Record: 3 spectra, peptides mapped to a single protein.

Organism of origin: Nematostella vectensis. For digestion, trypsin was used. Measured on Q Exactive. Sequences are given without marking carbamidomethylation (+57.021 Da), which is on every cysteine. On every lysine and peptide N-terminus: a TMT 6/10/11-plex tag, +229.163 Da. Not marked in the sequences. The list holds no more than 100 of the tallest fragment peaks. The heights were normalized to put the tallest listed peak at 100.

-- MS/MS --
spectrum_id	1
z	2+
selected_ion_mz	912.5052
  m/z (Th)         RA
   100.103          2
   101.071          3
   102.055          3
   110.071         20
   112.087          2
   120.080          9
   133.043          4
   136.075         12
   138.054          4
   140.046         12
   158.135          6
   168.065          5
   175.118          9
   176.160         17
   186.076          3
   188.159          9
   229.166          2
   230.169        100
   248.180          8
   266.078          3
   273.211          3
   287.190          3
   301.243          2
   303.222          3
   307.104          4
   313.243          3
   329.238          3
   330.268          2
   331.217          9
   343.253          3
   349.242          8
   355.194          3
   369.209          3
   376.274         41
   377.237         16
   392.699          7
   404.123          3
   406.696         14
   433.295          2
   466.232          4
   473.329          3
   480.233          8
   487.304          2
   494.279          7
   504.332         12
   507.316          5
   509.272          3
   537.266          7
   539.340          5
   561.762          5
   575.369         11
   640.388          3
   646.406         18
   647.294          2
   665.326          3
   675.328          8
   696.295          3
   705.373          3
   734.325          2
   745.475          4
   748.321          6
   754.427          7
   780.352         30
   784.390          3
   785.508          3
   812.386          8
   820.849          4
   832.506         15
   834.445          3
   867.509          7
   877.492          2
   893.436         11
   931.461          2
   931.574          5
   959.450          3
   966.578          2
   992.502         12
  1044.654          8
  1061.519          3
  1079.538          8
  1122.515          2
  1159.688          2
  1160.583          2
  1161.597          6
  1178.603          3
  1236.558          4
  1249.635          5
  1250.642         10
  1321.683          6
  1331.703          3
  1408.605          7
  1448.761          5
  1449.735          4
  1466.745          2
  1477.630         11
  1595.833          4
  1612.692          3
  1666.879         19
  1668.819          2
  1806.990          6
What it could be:
1) FCQDLVSVAAQK 99%
Fragment annotation: 376.27 = y1 | 504.33 = y2 | 575.37 = y3 | 646.41 = y4 | 745.48 = y5 | 832.51 = y6 | 931.57 = y7 | 1044.65 = y8 | 1159.69 = y9 | 377.24 = b1 | 537.27 = b2 | 665.33 = b3 | 780.35 = b4 | 893.44 = b5 | 992.50 = b6 | 1079.54 = b7 | 1178.60 = b8 | 1249.64 = b9 | 487.30 = y2-NH3 | 1061.52 = b7-H2O | 1160.58 = b8-H2O | 349.24 = a1 | 509.27 = a2 | 404.12 = internal-CQD | 101.07 = imm. Q | 120.08 = imm. F | 133.04 = imm. C(cam) | 230.17 = cleaved tag

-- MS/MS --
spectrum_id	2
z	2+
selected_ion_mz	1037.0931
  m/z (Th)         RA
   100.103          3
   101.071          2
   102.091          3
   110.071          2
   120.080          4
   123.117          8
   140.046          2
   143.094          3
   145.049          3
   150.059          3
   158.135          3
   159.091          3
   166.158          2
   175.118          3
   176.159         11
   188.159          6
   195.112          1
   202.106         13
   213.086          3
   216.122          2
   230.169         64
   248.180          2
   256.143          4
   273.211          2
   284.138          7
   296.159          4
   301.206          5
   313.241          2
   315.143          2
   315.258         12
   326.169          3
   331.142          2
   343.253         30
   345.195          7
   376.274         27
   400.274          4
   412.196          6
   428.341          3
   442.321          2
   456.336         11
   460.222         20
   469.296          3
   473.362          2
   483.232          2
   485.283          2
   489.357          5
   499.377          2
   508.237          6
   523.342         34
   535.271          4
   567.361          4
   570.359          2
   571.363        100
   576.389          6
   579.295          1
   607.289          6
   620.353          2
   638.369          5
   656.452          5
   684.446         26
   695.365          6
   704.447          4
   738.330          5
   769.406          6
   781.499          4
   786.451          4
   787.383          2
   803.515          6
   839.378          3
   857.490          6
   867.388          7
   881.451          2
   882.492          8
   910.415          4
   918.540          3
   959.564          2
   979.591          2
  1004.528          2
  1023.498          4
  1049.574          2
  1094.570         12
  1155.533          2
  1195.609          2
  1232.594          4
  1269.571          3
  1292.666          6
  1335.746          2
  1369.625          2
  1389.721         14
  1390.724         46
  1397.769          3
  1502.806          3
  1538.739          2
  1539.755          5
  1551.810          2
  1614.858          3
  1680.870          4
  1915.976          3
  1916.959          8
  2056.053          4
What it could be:
1) LIDLPPTPDIMDFK 99%
Fragment annotation: 376.27 = y1 | 523.34 = y2 | 638.37 = y3 | 769.41 = y4 | 882.49 = y5 | 1094.57 = y7 | 1195.61 = y8 | 1292.67 = y9 | 1389.72 = y10 | 695.37 = y10^2 | 1502.81 = y11 | 343.25 = b1 | 456.34 = b2 | 571.36 = b3 | 684.45 = b4 | 781.50 = b5 | 979.59 = b7 | 620.35 = y3-H2O | 315.26 = a1 | 428.34 = a2 | 656.45 = a4 | 195.11 = internal-PP | 213.09 = internal-PD | 296.16 = internal-PPT | 326.17 = internal-DLP | 508.24 = internal-PPTPD | 120.08 = imm. F | 230.17 = cleaved tag

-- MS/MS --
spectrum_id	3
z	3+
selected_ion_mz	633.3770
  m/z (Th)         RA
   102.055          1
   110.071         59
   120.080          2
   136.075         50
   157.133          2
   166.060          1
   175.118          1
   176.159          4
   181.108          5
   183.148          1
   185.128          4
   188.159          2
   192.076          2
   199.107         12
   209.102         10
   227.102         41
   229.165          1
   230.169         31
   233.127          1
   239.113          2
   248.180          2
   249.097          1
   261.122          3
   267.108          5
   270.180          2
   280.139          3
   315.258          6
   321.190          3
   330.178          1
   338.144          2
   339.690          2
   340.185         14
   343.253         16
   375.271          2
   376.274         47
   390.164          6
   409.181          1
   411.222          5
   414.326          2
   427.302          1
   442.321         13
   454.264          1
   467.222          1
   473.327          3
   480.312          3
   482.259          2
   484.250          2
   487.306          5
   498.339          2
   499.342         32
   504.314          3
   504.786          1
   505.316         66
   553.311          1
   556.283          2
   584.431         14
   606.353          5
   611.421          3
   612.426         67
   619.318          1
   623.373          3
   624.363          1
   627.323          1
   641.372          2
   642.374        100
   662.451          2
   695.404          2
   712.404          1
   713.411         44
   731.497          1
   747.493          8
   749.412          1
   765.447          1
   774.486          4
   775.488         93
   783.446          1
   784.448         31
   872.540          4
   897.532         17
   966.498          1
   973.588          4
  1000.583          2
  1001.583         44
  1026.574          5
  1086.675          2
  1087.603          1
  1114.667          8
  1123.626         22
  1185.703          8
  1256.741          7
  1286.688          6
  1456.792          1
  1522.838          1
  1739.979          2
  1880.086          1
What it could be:
1) LVGIYPELAAHEK 99%
Fragment annotation: 376.27 = y1 | 505.32 = y2 | 642.37 = y3 | 713.41 = y4 | 784.45 = y5 | 897.53 = y6 | 1026.57 = y7 | 1123.63 = y8 | 1286.69 = y9 | 1456.79 = y11 | 343.25 = b1 | 442.32 = b2 | 499.34 = b3 | 612.43 = b4 | 775.49 = b5 | 872.54 = b6 | 1001.58 = b7 | 1114.67 = b8 | 1185.70 = b9 | 1256.74 = b10 | 1522.84 = b12 | 487.31 = y2-H2O | 624.36 = y3-H2O | 695.40 = y4-H2O | 504.79 = y7-H2O^2 | 553.31 = y8-H2O^2 | 315.26 = a1 | 414.33 = a2 | 584.43 = a4 | 747.49 = a5 | 973.59 = a7 | 1086.68 = a8 | 157.13 = internal-LA-CO | 181.11 = internal-AH-CO | 185.13 = internal-LA | 199.11 = internal-PE-CO | 209.10 = internal-AH | 227.10 = internal-PE | 233.13 = internal-YP-CO | 239.11 = internal-HE-CO | 249.10 = internal-HE-H2O | 261.12 = internal-YP | 267.11 = internal-HE | 270.18 = internal-VGI | 280.14 = internal-AAH | 338.14 = internal-AHE | 340.19 = internal-PEL | 390.16 = internal-YPE | 409.18 = internal-AAHE | 411.22 = internal-PELA | 482.26 = internal-PELAA | 619.32 = internal-PELAAH | 102.06 = imm. E | 110.07 = imm. H | 136.08 = imm. Y | 230.17 = cleaved tag

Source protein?
Dynactin subunit 1 (NEMVEDRAFT_v1g81224, A7RGS4).

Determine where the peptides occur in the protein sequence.
LIDLPPTPDIMDFK (468-481), LVGIYPELAAHEK (610-622), FCQDLVSVAAQK (762-773).

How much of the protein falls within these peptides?
In residues: 39 of 1107, or 4%.